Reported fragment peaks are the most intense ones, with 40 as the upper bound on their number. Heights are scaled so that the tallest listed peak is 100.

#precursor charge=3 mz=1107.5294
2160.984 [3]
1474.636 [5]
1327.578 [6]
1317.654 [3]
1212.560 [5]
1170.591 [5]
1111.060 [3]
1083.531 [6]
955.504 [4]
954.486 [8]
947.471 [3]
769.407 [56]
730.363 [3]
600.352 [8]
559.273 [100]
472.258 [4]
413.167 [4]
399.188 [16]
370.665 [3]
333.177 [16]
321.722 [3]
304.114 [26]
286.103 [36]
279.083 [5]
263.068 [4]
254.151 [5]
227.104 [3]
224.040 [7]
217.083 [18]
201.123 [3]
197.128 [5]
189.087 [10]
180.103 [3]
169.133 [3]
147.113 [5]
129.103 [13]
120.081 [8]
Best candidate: SESLPVGFAKPDMNIFIM(+15.99)DEEGQPLPEGEK, 0.85
Mods: oxidation on M18
Chemical formula: C146H226N34O50S2
Theoretical neutral mass: 3319.5628 Da
Mass error: +1.1 ppm
Matched intensity: 87%
Bond coverage: 10 of 29
Source protein: D-alanine--D-alanyl carrier protein ligase (dltA, P39581)
Protein positions: 315-344
Fragment assignments: y1 (147.113); y3 (333.177); y5 (559.273); y7 (769.407); y9 (954.486); y10 (1083.531); y11 (1212.560); y13 (1474.636); b2 (217.083); b3 (304.114); y1-H2O (129.103); b3-H2O (286.103); b4-H2O (399.188); a2 (189.087); int. PV-CO (169.133); int. PV (197.128); int. SL (201.123); int. PE (227.104); int. PVG (254.151); int. M(+15.99)D (263.068); int. PEGE (413.167); int. PVGFA (472.258); int. PVGFAK (600.352); imm. F (120.081)

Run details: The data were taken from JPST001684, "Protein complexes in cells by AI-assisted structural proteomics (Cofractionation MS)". Taxon: Bacillus subtilis subsp. subtilis str. 168. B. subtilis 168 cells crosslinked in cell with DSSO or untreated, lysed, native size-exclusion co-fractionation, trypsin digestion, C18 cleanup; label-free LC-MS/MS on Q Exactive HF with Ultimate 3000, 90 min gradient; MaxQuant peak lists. The peptides come from proteins digested with trypsin.